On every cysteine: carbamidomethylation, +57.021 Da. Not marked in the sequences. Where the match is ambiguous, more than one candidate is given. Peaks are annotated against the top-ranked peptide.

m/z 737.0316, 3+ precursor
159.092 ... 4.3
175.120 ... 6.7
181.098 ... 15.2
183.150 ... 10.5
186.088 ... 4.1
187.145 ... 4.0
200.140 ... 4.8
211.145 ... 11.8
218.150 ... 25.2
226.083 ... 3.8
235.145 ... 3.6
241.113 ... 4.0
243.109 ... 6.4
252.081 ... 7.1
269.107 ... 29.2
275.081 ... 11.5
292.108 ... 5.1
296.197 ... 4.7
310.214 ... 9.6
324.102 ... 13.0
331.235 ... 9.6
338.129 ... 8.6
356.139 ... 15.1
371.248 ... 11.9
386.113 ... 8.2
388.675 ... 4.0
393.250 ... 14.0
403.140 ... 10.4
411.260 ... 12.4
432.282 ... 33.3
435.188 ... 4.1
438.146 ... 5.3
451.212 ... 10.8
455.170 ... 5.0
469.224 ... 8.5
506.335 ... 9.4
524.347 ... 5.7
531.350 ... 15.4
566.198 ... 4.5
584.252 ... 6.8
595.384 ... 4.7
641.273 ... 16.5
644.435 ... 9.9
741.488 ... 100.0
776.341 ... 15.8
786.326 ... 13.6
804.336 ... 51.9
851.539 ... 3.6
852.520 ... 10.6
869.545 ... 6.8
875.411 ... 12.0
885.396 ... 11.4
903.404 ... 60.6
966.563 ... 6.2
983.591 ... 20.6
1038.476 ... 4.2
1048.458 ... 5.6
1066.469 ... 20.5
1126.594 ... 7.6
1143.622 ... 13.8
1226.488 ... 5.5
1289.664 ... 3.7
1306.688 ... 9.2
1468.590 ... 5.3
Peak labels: int. PL-CO at 183.15, y2-H2O+ at 200.14, int. PL at 211.15, y2+ at 218.15, a2+ at 241.11, int. NQ at 243.11, b2+ at 269.11, int. CN at 275.08, int. PLV at 310.21, int. YC at 324.10, y3+ at 331.24, b3-H2O+ at 338.13, b3+ at 356.14, y7++ at 371.25, int. CNQ at 403.14, int. PLVT at 411.26, y4+ at 432.28, int. N(+0.98)GYV at 435.19, int. YCN at 438.15, b4-H2O+ at 451.21, b4+ at 469.22, int. PLVTI at 524.35, y5+ at 531.35, b5+ at 584.25, int. PLVTIA at 595.38, b6+ at 641.27, y6+ at 644.44, y7+ at 741.49, a7+ at 776.34, b7-H2O+ at 786.33, b7+ at 804.34, y8-H2O+ at 851.54, y8-NH3+ at 852.52, y8+ at 869.55, a8+ at 875.41, b8-H2O+ at 885.40, b8+ at 903.40, y9-NH3+ at 966.56, y9+ at 983.59, a9+ at 1038.48, b9-H2O+ at 1048.46, b9+ at 1066.47, y10-NH3+ at 1126.59, y10+ at 1143.62, b10+ at 1226.49, y11-NH3+ at 1289.66, y11+ at 1306.69, b12+ at 1468.59
Peptide call: MHSIN(+0.98)GYVYCNQPLVTIAK
How sure: high
Cleavages seen: 16 of 18 | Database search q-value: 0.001 | Order not shown by the fragments: M1-H2, A18-K19

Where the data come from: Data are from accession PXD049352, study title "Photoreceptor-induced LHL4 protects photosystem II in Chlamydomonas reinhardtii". The sample comes from Chlamydomonas reinhardtii. Digestion was done with trypsin. The spectra were recorded on Orbitrap Exploris 480.